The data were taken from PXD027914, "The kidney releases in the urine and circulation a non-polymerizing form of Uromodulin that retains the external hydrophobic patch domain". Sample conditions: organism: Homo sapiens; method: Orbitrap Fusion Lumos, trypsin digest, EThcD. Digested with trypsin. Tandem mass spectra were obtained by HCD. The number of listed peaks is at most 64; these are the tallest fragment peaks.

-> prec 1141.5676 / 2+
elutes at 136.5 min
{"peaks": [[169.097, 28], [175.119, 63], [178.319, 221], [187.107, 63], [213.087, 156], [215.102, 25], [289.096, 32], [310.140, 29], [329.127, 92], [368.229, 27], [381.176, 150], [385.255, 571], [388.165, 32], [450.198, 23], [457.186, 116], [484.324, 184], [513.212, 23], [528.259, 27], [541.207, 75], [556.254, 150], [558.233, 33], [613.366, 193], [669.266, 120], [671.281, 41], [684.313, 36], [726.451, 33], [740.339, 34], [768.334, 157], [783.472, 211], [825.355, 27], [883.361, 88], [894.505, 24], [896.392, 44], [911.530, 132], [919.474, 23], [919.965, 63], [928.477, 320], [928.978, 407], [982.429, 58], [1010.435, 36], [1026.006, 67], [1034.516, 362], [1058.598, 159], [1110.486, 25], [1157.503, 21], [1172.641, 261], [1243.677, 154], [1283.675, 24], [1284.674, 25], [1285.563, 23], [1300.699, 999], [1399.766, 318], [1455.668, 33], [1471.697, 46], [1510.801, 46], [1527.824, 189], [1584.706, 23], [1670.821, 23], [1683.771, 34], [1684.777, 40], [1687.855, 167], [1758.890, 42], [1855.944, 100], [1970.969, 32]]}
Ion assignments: 175.119 = y1 +R | 385.255 = y3 +PL | 484.324 = y4 +V | 613.366 = y5 +E | 726.451 = y6 +I | 783.472 = y7 +G | 911.530 = y8 +Q | 1058.598 = y9 +F | 1172.641 = y10 +N | 1243.677 = y11 +A | 1300.699 = y12 +G | 1399.766 = y13 +V | 1527.824 = y14 +Q | 1687.855 = y15 +C(+57.02) | 1758.890 = y16 +A | 1855.944 = y17 +P | 928.477 = y17++ | 1970.969 = y18 +D | 1034.516 = y19++ +P | 215.102 = b2 +DV | 883.361 = b8 | 982.429 = b9 +V | 1110.486 = b11 +GA | 368.229 = y3-NH3 | 894.505 = y8-NH3 | 1283.675 = y12-NH3 | 1510.801 = y14-NH3 | 1670.821 = y15-NH3 | 919.474 = y17-H2O++ | 919.965 = y17-NH3++ | 1026.006 = y19-NH3++ | 187.107 = a2 | 169.097 = int. PA | 213.087 = int. PD | 289.096 = int. C(+57.02)Q | 310.140 = int. PDP | 329.127 = int. PAC(+57.02) | 381.176 = int. PDPA | 388.165 = int. C(+57.02)QV | 457.186 = int. PAC(+57.02)Q | 541.207 = int. PDPAC(+57.02) | 556.254 = int. PAC(+57.02)QV | 669.266 = int. PDPAC(+57.02)Q | 928.978 = y17++ isotope | 1284.674 = y12-NH3 isotope
Potential peptides:
1. DVPDPAC(+57.02)QVGANFQGIEVPLR: 0.99
Modified residues: carbamidomethylation on C7
Calculated monoisotopic mass: 2281.1161 Da
Explained intensity: 88%
Measured neutral mass: 2281.121 Da
Order not fixed by the main ion series: D1-V2, P19-L20